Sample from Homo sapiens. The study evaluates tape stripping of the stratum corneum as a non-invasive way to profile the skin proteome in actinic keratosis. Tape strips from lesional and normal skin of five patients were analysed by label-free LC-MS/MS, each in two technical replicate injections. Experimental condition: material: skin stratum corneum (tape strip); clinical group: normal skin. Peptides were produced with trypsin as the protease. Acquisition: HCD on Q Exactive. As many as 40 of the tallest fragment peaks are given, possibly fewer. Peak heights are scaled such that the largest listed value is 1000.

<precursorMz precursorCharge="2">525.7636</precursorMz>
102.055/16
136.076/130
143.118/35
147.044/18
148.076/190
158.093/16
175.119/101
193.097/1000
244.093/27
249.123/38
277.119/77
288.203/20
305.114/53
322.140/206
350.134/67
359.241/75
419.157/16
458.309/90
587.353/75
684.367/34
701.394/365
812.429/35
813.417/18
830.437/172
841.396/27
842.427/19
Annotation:
- immonium E, 102.055
- immonium Y, 136.076
- y1-NH3+, 158.093
- y1+, 175.119
- a1+, 193.097
- internal-EN, 244.093
- y2+, 288.203
- a2+, 322.140
- b2+, 350.134
- y3+, 359.241
- y4+, 458.309
- y5+, 587.353
- y6-NH3+, 684.367
- y6+, 701.394
- y7-H2O+, 812.429
- y7-NH3+, 813.417
- y7+, 830.437
Peptide matches:
1) [Carbamidomethyl]-YENEVALR (80%)
2) anything else (20%)
Precursor neutral mass: 1049.513 Da